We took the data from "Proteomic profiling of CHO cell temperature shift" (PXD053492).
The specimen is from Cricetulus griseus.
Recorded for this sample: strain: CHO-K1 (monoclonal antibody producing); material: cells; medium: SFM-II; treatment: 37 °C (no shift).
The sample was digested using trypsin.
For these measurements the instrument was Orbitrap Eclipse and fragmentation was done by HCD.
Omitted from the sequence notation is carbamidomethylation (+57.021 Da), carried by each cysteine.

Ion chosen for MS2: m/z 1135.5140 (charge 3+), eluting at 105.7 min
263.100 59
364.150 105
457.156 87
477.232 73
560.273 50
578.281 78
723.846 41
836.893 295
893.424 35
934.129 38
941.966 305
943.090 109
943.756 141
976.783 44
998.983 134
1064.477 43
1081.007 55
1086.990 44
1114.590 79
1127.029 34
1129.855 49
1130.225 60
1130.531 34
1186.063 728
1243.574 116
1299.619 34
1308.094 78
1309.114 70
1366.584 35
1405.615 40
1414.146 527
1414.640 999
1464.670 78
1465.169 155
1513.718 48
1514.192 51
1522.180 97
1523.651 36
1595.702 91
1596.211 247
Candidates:
#1 TIFDTPDEDPNYNPLPEERPGGFAWGEGQR (prob. 90%)
Mods: none; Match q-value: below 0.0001; Residues whose order the peaks leave open: T1-I2, P6-D7, P10-Y12, P16-E17, E18-P20, G21-R30
Peaks accounted for: {"1414.640": "y25++ M+1", "1186.063": "y21++", "1414.146": "y25++", "941.966": "y17++", "836.893": "y15++", "1596.211": "y28++ M+1", "1465.169": "y26++ M+1", "998.983": "y18++", "1243.574": "y22++", "364.150": "int(FDT)", "1522.180": "y27++", "1595.702": "y28++", "457.156": "int(PDED)", "1464.670": "y26++", "578.281": "b5", "1308.094": "y23++", "477.232": "b4", "263.100": "int(FD)", "560.273": "b5-H2O", "1129.855": "parent-NH3+++", "1064.477": "y10", "723.846": "y13++", "1405.615": "y25-NH3++", "893.424": "y16++", "1299.619": "y12-H2O"}